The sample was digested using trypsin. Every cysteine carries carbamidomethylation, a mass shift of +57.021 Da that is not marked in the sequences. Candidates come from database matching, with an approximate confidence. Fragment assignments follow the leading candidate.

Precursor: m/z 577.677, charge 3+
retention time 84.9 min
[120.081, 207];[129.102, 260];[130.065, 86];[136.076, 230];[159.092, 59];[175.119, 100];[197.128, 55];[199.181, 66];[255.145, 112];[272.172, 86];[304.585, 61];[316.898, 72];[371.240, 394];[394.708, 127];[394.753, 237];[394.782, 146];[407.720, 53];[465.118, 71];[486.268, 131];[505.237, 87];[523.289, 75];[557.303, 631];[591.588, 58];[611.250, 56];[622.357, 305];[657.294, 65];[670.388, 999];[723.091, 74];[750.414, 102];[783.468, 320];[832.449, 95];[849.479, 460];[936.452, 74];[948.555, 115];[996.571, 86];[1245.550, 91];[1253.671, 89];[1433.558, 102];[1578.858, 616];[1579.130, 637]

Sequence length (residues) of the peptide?
Length: 16 residues.

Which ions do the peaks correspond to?
y6	670.39
y5	557.30
b8	849.48
y3	371.24
y7	783.47
b6	622.36
y4	486.27
b9	948.56
y2-NH3	255.15
y1	175.12
b8-NH3	832.45
y9	996.57
y2	272.17
internal-PPTNI	523.29
b2	197.13

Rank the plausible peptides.
VPPTNILNVILADVPR
Confidence: confident

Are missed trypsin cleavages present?
No.